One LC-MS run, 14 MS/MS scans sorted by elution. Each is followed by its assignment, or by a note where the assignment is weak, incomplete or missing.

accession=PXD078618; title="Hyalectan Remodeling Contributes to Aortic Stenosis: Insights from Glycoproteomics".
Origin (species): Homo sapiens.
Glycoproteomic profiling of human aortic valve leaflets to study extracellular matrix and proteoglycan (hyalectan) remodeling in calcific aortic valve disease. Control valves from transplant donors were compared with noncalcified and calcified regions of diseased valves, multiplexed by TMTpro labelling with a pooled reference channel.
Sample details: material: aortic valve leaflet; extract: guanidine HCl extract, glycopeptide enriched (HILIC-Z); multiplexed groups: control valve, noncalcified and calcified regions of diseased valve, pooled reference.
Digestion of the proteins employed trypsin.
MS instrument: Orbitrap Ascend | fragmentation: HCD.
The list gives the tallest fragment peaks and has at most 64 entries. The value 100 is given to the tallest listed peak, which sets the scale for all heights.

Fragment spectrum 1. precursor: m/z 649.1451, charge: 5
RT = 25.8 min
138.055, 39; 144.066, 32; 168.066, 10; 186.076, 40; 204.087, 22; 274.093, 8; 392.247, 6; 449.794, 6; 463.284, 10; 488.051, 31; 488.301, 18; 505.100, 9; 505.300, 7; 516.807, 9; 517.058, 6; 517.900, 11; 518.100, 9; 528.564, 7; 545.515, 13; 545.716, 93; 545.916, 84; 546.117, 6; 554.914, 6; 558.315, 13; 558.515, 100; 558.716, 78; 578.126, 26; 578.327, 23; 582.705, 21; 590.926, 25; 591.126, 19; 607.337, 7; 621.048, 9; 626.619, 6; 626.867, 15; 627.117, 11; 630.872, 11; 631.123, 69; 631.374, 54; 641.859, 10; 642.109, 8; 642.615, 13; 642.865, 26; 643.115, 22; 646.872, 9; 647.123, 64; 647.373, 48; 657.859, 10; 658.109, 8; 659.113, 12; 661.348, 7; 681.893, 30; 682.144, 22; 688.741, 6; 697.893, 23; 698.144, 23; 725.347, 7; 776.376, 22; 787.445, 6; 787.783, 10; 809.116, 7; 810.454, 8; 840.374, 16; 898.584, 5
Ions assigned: -
Likeliest peptide: no peptide assigned

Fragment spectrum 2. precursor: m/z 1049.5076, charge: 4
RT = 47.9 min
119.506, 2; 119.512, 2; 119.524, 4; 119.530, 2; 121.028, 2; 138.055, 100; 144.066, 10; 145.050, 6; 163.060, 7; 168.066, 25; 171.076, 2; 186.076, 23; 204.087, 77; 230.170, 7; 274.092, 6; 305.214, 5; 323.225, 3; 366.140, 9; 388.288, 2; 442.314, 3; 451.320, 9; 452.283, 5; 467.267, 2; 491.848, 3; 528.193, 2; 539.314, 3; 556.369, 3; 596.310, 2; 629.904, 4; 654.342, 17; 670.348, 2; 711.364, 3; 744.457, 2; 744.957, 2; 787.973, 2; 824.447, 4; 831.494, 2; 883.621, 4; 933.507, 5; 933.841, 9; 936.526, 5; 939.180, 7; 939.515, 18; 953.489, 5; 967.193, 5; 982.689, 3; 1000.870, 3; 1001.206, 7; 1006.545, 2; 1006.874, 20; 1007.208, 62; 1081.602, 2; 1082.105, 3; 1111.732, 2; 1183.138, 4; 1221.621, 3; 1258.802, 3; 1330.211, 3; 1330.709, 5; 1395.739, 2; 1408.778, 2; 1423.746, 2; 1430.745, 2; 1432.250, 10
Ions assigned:
451.320,y_1 +K[TMTpro]
883.621,y_2 +K[TMTpro]
442.314,y_2²⁺
982.689,y_3 +V
491.848,y_3²⁺
1111.732,y_4 +E
556.369,y_4²⁺
1258.802,y_5 +F
629.904,y_5²⁺
744.457,y_7²⁺ +TQ
787.973,y_8²⁺ +S
831.494,y_9²⁺ +S
1081.602,y_14²⁺
452.283,b_1 +[TMTpro]-F
539.314,b_2 +S
654.342,b_3 +D
711.364,b_4 +G
824.447,b_5 +L
953.489,b_6 +E
138.055,HexNAc fragment oxonium
144.066,HexNAc fragment oxonium
168.066,HexNAc-2H2O oxonium
186.076,HexNAc-H2O oxonium
204.087,HexNAc oxonium
366.140,HexHexNAc oxonium
528.193,Hex2HexNAc oxonium
939.180,Y0³⁺
1006.874,Y1³⁺
305.214,cleaved tag
744.957,y_7²⁺ 13C
939.515,Y0³⁺ 13C
1007.208,Y1³⁺ 13C
1082.105,y_14²⁺ 13C
Likeliest peptide: [TMTpro]-FSDGLESNSSTQFEVK[TMTpro]K[TMTpro], glycosylated (about 1378 Da of glycan, composition uncertain), taking the precursor as the M+1 isotope peak
Est. probability: 90%
Alternatives: -

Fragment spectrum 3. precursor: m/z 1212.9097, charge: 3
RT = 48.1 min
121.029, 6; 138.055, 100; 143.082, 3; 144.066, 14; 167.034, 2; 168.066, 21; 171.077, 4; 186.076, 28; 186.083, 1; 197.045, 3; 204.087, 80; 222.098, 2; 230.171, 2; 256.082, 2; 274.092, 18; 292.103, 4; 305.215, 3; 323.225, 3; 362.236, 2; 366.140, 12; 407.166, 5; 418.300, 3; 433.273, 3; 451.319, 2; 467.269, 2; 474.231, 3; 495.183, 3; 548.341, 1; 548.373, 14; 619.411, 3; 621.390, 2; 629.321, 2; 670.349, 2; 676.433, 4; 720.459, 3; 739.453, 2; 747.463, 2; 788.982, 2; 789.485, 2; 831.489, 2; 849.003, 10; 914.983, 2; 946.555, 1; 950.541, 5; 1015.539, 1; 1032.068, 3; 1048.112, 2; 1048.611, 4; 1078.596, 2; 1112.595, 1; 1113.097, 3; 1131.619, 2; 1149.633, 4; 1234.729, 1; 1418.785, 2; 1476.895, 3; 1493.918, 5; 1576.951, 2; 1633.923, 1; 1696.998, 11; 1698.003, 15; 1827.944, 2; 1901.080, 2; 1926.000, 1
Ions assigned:
451.319,y_1 +K[TMTpro]
548.373,y_2 +P
619.411,y_3 +A
720.459,y_4 +T
418.300,b_1 +[TMTpro]-I
946.555,b_6
138.055,HexNAc fragment oxonium
144.066,HexNAc fragment oxonium
168.066,HexNAc-2H2O oxonium
186.076,HexNAc-H2O oxonium
204.087,HexNAc oxonium
366.140,HexHexNAc oxonium
747.463,Y0²⁺
849.003,Y1²⁺
950.541,Y2²⁺
1112.595,Y4²⁺
1493.918,Y0
1696.998,Y1
305.215,cleaved tag
1113.097,Y4²⁺ 13C
1698.003,Y1 13C
Likeliest peptide: [TMTpro]-IENITAPK[TMTpro] plus an N-glycan near 2143 Da; its composition is open
Est. probability: 90%
Alternatives: -

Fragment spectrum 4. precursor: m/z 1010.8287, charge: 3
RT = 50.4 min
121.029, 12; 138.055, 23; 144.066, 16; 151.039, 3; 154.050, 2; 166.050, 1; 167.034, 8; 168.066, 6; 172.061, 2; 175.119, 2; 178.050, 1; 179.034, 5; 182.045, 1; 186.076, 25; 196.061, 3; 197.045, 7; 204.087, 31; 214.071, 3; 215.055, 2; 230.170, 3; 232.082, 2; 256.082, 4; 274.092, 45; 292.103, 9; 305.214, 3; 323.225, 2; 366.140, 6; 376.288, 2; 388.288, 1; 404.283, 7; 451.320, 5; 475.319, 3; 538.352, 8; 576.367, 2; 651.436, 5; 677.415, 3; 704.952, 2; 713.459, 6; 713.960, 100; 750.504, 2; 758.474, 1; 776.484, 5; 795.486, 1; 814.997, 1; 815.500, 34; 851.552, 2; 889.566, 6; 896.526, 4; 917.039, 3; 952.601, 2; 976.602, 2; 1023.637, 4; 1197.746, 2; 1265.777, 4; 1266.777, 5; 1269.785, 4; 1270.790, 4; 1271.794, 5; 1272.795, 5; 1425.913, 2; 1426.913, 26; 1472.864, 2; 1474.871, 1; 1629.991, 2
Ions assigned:
451.320,y_1 +K[TMTpro]
538.352,y_2 +S
651.436,y_3 +I
750.504,y_4 +V
851.552,y_5 +T
952.601,y_6 +T
1023.637,y_7 +A
404.283,b_1 +[TMTpro]-V
475.319,b_2 +A
576.367,b_3 +T
677.415,b_4 +T
776.484,b_5 +V
889.566,b_6 +I
976.602,b_7 +S
758.474,b_5-H2O
376.288,a_1
138.055,HexNAc fragment oxonium
144.066,HexNAc fragment oxonium
168.066,HexNAc-2H2O oxonium
186.076,HexNAc-H2O oxonium
204.087,HexNAc oxonium
274.092,NeuAc-H2O oxonium
292.103,NeuAc oxonium
366.140,HexHexNAc oxonium
713.960,Y0²⁺
815.500,Y1²⁺
1426.913,Y0
1629.991,Y1
305.214,cleaved tag
Likeliest peptide: [TMTpro]-VATTVISK[TMTpro] + O-linked sugar of composition HexNAc2Hex2NeuAc3 (+1603.551 Da) (site open)
Est. probability: 90%
Alternatives: -

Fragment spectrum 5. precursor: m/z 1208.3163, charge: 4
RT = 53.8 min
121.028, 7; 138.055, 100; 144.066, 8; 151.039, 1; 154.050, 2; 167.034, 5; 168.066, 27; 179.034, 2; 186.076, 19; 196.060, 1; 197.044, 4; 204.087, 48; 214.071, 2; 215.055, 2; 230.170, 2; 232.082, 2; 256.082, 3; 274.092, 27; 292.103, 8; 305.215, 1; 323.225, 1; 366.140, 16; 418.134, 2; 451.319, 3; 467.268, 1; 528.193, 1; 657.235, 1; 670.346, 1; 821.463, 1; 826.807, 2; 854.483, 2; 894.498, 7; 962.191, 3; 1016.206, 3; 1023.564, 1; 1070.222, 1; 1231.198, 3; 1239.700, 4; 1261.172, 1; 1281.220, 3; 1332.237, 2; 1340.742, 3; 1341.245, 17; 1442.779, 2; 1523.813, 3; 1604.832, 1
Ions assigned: -
Likeliest peptide: none found

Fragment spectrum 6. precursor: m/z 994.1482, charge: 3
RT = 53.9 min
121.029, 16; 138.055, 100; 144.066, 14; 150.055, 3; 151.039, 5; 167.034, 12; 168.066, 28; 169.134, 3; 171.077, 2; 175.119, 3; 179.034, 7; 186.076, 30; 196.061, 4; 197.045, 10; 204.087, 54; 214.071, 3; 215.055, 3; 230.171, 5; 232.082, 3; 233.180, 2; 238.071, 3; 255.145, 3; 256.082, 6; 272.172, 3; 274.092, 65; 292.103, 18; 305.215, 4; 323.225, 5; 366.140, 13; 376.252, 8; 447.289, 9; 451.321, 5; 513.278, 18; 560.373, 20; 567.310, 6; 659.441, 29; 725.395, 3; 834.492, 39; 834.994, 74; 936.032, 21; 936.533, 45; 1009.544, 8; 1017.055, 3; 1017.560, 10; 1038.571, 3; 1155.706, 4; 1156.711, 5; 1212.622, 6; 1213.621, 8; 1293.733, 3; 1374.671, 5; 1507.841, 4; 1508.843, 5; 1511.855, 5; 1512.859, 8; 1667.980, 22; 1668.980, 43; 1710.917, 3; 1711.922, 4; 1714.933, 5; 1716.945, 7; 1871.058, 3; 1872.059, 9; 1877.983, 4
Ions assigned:
175.119,y_1 +R
272.172,y_2 +P
513.278,y_5 +PGS
1009.544,y_10
376.252,b_1 +[TMTpro]-A
447.289,b_2 +A
560.373,b_3 +L
659.441,b_4 +V
1155.706,b_9
255.145,y_2-NH3
138.055,HexNAc fragment oxonium
144.066,HexNAc fragment oxonium
168.066,HexNAc-2H2O oxonium
186.076,HexNAc-H2O oxonium
204.087,HexNAc oxonium
274.092,NeuAc-H2O oxonium
292.103,NeuAc oxonium
366.140,HexHexNAc oxonium
834.492,Y0²⁺
936.032,Y1²⁺
1667.980,Y0
1871.058,Y1
305.215,cleaved tag
834.994,Y0²⁺ 13C
936.533,Y1²⁺ 13C
1156.711,b_9 13C
1668.980,Y0 13C
Likeliest peptide: [TMTpro]-AALVPTQAVPGSPR + O-linked sugar of composition HexNAc2Hex2NeuAc2 (+1312.455 Da) (site open)
Est. probability: 90%
Alternatives: -

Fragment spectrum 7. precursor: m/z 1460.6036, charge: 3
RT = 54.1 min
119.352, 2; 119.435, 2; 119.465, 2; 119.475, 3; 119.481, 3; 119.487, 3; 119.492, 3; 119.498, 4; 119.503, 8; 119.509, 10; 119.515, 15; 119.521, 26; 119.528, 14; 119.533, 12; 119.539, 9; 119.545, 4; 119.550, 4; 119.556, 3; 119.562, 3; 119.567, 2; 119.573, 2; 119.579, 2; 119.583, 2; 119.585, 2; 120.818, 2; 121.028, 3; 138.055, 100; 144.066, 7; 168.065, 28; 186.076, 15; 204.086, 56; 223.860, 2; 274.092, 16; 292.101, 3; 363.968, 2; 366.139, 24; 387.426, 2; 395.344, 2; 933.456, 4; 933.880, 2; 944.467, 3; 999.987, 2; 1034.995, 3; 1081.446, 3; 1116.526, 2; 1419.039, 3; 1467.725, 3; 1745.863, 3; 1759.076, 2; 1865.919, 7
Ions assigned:
933.456,y_8
944.467,b_5
138.055,HexNAc fragment oxonium
144.066,HexNAc fragment oxonium
168.065,HexNAc-2H2O oxonium
186.076,HexNAc-H2O oxonium
204.086,HexNAc oxonium
274.092,NeuAc-H2O oxonium
292.101,NeuAc oxonium
366.139,HexHexNAc oxonium
1034.995,Y2²⁺
1865.919,Y1
Likeliest peptide: [TMTpro]-DFYVDENTTVR carrying about 2717 Da of N-glycan of unsettled composition
Est. probability: 90%
Alternatives: -

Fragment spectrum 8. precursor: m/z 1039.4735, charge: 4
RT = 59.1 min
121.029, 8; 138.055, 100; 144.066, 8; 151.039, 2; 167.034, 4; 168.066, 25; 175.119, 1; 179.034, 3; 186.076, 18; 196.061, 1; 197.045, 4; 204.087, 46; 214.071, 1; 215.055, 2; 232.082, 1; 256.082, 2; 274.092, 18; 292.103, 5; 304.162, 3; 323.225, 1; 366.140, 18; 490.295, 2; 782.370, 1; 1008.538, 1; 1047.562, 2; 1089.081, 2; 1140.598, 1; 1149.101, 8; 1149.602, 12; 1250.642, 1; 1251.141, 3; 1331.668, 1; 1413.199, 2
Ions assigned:
175.119,y_1 +R
304.162,y_2 +E
782.370,y_6
1008.538,y_8 +LL
490.295,b_2 +[TMTpro]-GQ
138.055,HexNAc fragment oxonium
144.066,HexNAc fragment oxonium
168.066,HexNAc-2H2O oxonium
186.076,HexNAc-H2O oxonium
204.087,HexNAc oxonium
366.140,HexHexNAc oxonium
1047.562,Y0²⁺
1149.101,Y1²⁺
1250.642,Y2²⁺
1331.668,Y3²⁺
1149.602,Y1²⁺ 13C
1251.141,Y2²⁺ 13C
Likeliest peptide: [TMTpro]-GQPANQSVLLSIYDER carrying about 2061 Da of N-glycan of unsettled composition
Est. probability: 90%
Alternatives: -

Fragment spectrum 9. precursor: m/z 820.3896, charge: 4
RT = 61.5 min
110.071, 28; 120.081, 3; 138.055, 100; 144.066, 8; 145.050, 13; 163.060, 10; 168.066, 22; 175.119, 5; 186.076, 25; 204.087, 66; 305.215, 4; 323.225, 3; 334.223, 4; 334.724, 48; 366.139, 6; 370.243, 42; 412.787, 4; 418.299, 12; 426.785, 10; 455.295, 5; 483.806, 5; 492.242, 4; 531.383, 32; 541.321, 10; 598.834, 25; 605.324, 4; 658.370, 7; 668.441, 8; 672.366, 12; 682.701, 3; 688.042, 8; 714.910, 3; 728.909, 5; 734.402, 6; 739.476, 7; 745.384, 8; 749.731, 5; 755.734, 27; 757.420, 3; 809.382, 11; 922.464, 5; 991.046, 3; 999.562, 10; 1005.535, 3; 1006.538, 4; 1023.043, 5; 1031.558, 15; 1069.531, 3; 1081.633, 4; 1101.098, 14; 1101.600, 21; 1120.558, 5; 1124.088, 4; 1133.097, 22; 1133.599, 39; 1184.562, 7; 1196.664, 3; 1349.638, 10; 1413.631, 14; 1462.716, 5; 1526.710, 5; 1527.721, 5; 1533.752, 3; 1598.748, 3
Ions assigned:
175.119,y_1 +R
418.299,b_1 +[TMTpro]-L
531.383,b_2 +L
668.441,b_3 +H
334.724,b_3²⁺
739.476,b_4 +A
370.243,b_4²⁺
426.785,b_5²⁺ +L
455.295,b_6²⁺ +G
483.806,b_7²⁺ +G
1081.633,b_8 +D
541.321,b_8²⁺
1196.664,b_9 +D
598.834,b_9²⁺
672.366,b_10²⁺ +F
728.909,b_11²⁺ +L
757.420,b_12²⁺ +G
138.055,HexNAc fragment oxonium
144.066,HexNAc fragment oxonium
168.066,HexNAc-2H2O oxonium
186.076,HexNAc-H2O oxonium
204.087,HexNAc oxonium
366.139,HexHexNAc oxonium
688.042,Y0³⁺
755.734,Y1³⁺
1031.558,Y0²⁺
1133.097,Y1²⁺
110.071,immonium H
120.081,immonium F
305.215,cleaved tag
1133.599,Y1²⁺ 13C
Likeliest peptide: [TMTpro]-LLHALGGDDFLGM[Oxidation]LN[Glycan:HexNAc2Hex5]R
Est. probability: 90%
Alternatives: -
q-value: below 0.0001
From protein: Prenylcysteine oxidase 1 (PCYOX1, Q9UHG3)

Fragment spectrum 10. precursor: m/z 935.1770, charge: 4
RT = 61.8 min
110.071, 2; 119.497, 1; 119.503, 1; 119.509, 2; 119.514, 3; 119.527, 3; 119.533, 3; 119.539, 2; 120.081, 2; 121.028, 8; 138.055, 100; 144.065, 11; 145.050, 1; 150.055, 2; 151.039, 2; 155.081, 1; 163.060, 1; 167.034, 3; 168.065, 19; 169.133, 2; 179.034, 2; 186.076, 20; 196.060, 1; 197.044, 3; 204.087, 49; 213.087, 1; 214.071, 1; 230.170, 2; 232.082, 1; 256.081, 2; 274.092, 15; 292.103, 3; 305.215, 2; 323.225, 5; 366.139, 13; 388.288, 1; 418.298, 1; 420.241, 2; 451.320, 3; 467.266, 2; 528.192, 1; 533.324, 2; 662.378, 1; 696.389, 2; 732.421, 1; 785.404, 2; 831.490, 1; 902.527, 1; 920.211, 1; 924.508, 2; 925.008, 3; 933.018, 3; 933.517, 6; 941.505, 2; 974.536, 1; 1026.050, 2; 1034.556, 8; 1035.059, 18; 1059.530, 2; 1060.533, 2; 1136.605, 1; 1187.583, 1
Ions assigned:
451.320,y_1 +K[TMTpro]
420.241,b_1 +[TMTpro]-D
533.324,b_2 +I
696.389,b_3 +Y
1059.530,b_6 +TFD
1187.583,b_8 +GA
138.055,HexNAc fragment oxonium
144.065,HexNAc fragment oxonium
168.065,HexNAc-2H2O oxonium
186.076,HexNAc-H2O oxonium
204.087,HexNAc oxonium
274.092,NeuAc-H2O oxonium
292.103,NeuAc oxonium
366.139,HexHexNAc oxonium
528.192,Hex2HexNAc oxonium
933.018,Y0²⁺
1034.556,Y1²⁺
120.081,immonium F
305.215,cleaved tag
933.517,Y0²⁺ 13C
1035.059,Y1²⁺ 13C
1060.533,b_6 13C
Likeliest peptide: [TMTpro]-DIYTFDGALN[Glycan:HexNAc3Hex6NeuAc1]K[TMTpro]
Est. probability: 90%
Alternatives: -
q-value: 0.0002
From protein: Leukocyte surface antigen CD47 (CD47, Q08722)

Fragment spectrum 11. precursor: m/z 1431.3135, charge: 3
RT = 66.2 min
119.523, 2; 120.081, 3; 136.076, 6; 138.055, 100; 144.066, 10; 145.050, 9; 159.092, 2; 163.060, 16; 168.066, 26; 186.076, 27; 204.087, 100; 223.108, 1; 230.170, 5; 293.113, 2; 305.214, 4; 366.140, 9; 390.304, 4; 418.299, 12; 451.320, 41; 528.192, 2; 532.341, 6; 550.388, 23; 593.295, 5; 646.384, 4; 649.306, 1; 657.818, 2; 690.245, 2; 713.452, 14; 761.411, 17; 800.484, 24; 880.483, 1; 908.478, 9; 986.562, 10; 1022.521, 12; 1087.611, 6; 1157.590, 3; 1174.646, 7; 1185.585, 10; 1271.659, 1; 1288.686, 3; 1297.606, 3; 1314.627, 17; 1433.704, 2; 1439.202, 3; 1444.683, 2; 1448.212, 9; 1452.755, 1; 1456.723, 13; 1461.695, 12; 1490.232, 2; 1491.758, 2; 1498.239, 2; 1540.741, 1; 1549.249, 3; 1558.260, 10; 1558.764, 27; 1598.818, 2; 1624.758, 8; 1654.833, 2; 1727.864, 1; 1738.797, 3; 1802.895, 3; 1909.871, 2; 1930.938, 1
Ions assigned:
451.320,y_1 +K[TMTpro]
550.388,y_2 +V
713.452,y_3 +Y
800.484,y_4 +S
986.562,y_5 +W
1087.611,y_6 +T
1174.646,y_7 +S
1288.686,y_8 +N
1598.818,y_10 +FY
1727.864,y_11 +E
418.299,b_1 +[TMTpro]-I
532.341,b_2 +N
646.384,b_3 +N
761.411,b_4 +D
908.478,b_5 +F
1022.521,b_6 +N
1185.585,b_7 +Y
1314.627,b_8 +E
1461.695,b_9 +F
1624.758,b_10 +Y
1738.797,b_11 +N
1271.659,y_8-NH3
1297.606,b_8-NH3
1909.871,b_13-NH3
390.304,a_1
880.483,a_5
1157.590,a_7
1433.704,a_9
138.055,HexNAc fragment oxonium
144.066,HexNAc fragment oxonium
168.066,HexNAc-2H2O oxonium
186.076,HexNAc-H2O oxonium
204.087,HexNAc oxonium
366.140,HexHexNAc oxonium
528.192,Hex2HexNAc oxonium
1456.723,Y0²⁺
1558.260,Y1²⁺
293.113,int. YE
120.081,immonium F
136.076,immonium Y
159.092,immonium W
305.214,cleaved tag
1558.764,Y1²⁺ 13C
Likeliest peptide: [TMTpro]-INNDFNYEFYN[Glycan:HexNAc2Hex6]STWSYVK[TMTpro] at M+1
Est. probability: 90%
Alternatives: -
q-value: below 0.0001
From protein: Complement component C7 (C7, P10643)

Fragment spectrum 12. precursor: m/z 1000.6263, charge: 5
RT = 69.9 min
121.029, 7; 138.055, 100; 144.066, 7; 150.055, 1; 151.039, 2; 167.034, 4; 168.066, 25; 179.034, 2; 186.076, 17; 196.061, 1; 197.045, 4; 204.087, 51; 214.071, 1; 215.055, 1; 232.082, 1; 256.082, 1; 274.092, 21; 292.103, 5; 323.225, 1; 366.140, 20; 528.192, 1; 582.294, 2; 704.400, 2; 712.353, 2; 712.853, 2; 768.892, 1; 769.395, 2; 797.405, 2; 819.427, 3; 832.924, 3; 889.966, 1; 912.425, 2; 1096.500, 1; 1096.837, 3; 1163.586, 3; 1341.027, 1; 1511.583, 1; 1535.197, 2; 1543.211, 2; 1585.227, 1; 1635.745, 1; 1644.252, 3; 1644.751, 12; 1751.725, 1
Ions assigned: -
Likeliest peptide: no confident match

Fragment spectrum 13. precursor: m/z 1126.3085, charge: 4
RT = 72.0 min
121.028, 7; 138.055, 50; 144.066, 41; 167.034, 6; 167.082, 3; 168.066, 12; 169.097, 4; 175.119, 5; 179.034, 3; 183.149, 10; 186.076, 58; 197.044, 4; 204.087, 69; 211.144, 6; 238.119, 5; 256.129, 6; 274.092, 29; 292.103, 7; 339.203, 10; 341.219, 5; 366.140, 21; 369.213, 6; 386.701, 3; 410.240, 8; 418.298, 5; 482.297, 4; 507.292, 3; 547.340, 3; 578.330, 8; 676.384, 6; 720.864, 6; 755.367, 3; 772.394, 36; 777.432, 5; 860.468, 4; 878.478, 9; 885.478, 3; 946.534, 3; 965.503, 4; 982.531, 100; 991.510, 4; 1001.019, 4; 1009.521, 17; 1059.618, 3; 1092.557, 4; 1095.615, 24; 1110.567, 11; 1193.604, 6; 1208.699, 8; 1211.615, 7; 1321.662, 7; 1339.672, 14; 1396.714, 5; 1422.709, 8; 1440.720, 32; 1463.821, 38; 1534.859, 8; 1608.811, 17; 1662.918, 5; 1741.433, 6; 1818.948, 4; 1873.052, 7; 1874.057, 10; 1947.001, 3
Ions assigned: -
Likeliest peptide: unknown

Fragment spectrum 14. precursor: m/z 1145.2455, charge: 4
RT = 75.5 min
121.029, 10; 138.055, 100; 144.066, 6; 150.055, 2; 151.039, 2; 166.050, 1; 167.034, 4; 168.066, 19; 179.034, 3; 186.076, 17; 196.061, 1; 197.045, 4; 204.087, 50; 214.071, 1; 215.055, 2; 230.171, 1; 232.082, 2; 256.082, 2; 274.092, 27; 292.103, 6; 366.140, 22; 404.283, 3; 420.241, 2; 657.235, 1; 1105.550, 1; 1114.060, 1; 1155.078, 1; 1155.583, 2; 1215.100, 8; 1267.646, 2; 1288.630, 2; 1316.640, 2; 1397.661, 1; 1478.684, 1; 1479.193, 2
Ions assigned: -
Likeliest peptide: none found